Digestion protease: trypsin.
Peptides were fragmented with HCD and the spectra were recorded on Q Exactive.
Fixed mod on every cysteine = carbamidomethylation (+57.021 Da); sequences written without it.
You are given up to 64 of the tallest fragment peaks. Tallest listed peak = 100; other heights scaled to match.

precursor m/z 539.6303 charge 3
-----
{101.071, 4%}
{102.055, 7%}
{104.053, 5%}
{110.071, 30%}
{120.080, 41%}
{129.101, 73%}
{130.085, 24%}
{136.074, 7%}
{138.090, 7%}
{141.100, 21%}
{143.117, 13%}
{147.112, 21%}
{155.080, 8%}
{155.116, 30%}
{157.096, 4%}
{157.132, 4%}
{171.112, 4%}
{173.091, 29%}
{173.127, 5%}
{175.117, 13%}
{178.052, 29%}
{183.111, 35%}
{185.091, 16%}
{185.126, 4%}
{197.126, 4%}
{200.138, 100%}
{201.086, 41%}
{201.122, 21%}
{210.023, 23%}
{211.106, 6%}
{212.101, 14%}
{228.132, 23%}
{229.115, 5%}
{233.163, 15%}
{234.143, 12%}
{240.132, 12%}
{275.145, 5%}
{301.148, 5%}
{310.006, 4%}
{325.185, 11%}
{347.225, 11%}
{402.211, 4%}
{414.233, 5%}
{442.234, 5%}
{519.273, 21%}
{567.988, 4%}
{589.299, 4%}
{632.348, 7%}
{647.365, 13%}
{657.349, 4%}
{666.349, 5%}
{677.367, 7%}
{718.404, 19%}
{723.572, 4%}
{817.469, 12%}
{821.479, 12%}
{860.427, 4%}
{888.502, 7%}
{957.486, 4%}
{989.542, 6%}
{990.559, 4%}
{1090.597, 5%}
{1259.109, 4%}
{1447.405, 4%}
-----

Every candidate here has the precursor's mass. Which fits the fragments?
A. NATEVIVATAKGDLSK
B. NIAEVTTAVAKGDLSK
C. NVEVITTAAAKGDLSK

Candidate B: NIAEVTTAVAKGDLSK. Matched b and y ions stand at 6 for A, 10 for B and 7 for C.

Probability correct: 99%
Annotated peaks:
147.112	y1
234.143	y2
347.225	y3
519.273	y5
647.365	y6
718.404	y7
817.469	y8
888.502	y9
1090.597	y11
228.132	b2
129.101	y1-18
130.085	y1-17
211.106	b2-17
200.138	a2
301.148	int KGD
414.233	int KGDL
102.055	Imm-E